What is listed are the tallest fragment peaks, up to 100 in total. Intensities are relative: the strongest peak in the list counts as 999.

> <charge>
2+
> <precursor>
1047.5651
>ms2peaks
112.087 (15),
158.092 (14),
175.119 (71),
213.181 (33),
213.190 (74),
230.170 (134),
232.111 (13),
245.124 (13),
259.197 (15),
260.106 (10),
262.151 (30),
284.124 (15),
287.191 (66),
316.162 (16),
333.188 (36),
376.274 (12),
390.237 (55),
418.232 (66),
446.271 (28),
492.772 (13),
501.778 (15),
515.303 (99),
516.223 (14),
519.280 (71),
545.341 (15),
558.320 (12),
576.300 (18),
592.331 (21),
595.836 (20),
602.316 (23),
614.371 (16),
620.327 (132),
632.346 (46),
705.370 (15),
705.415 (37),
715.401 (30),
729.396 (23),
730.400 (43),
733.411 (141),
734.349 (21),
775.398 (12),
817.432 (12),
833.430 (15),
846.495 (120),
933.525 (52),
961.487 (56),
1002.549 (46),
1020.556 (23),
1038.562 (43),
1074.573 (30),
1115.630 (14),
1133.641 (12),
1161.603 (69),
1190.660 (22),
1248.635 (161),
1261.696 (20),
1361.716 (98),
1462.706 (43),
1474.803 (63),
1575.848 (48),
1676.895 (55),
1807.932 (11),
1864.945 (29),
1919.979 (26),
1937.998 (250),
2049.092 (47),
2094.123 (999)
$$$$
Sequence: [+229.1629]-GMTTLLSSLGAQC[+57.0215]VIASR (0.99)
Theoretical neutral mass: 2093.1176 Da; Precursor error: -0.9 ppm; Cleavages seen: 17 of 17; Source protein: 2,4-dienoyl-CoA reductase [(3E)-enoyl-CoA-producing], mitochondrial (DECR1, Q16698); Observed mass: 2093.116 Da
Annotated peaks: 175.119 -> y1; 262.151 -> y2; 333.188 -> y3; 446.271 -> y4; 545.341 -> y5; 705.370 -> y6; 833.430 -> y7; 961.487 -> y9; 1074.573 -> y10; 1161.603 -> y11; 1248.635 -> y12; 1361.716 -> y13; 1474.803 -> y14; 1575.848 -> y15; 1676.895 -> y16; 1807.932 -> y17; 287.191 -> b1; 418.232 -> b2; 519.280 -> b3; 620.327 -> b4; 733.411 -> b5; 846.495 -> b6; 933.525 -> b7; 1020.556 -> b8; 1133.641 -> b9; 1190.660 -> b10; 1261.696 -> b11; 158.092 -> y1-NH3; 245.124 -> y2-NH3; 316.162 -> y3-NH3; 729.396 -> y14-NH3²⁺; 602.316 -> b4-H2O; 715.401 -> b5-H2O; 1002.549 -> b8-H2O; 1115.630 -> b9-H2O; 259.197 -> a1; 390.237 -> a2; 592.331 -> a4; 705.415 -> a5; 1038.562 -> p-H2O²⁺; 2094.123 -> p; 232.111 -> C[+57.0215]V-CO internal; 260.106 -> C[+57.0215]V internal; 112.087 -> imm(R-NH3); 230.170 -> whole tag

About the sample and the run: The sample originates from Homo sapiens. Conditions of this sample: material: esophageal biopsy; multiplexed: Barrett's esophagus, paired adjacent normal and non-Barrett's control biopsies. The protein sample was treated with trypsin for digestion. Acquisition instrument: Q Exactive HF-X. Fragment peaks have been charge-reduced to 1+ wherever their charge could be determined.